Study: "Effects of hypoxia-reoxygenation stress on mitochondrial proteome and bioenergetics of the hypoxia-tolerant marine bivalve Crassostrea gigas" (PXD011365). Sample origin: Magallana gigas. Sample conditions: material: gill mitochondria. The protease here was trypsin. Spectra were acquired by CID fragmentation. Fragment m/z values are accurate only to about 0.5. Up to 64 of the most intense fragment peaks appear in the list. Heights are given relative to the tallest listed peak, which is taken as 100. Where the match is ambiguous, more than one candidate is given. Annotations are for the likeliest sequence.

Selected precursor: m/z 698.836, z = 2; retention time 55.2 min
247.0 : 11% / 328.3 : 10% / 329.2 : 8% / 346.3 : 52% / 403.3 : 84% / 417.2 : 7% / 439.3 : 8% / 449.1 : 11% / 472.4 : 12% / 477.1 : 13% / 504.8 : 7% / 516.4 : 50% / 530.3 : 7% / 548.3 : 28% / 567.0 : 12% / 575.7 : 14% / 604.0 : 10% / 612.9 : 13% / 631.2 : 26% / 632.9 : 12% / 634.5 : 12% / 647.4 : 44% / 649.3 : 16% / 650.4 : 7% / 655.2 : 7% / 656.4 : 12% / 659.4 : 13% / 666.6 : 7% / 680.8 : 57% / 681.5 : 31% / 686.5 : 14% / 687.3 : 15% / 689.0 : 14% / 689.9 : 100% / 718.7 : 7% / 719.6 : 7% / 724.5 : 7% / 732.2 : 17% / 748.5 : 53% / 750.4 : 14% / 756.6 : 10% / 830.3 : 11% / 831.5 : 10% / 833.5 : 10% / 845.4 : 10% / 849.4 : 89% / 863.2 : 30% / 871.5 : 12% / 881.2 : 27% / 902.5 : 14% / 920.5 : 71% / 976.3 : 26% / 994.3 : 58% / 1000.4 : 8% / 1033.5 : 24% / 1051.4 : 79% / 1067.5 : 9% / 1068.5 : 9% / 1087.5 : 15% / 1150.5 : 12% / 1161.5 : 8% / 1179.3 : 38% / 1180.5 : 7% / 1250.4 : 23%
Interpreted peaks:
ion	m/z
y4+	403.3
y5+	516.4
y6+	647.4
y7+	748.5
y8+	849.4
y9+	920.5
y11+	1150.5
b2+	247.0
b4+	477.1
b5+	548.3
b6+	649.3
b7+	750.4
b8+	881.2
b9+	994.3
b11+	1179.3
b12+	1250.4
y9-H2O+	902.5
b5-H2O+	530.3
b6-H2O+	631.2
b7-H2O+	732.2
b8-H2O+	863.2
b9-H2O+	976.3
b11-H2O+	1161.5
a4+	449.1
b3-H2O+ or y3-H2O+	328.3
y3+ or b3+	346.3
b10-H2O+ or y10-H2O+	1033.5
y10+ or b10+	1051.4
parent-H2O++	689.9
b6+ isotope	650.4
b11+ isotope	1180.5
Candidate sequences:
1. MDVMATTMLGQAK, probability 0.99
PTMs: none
Elemental formula: C57H101N15O19S3
Monoisotopic mass: 1395.6560 Da
Intensity explained: 72%
Bonds covered: 9 of 12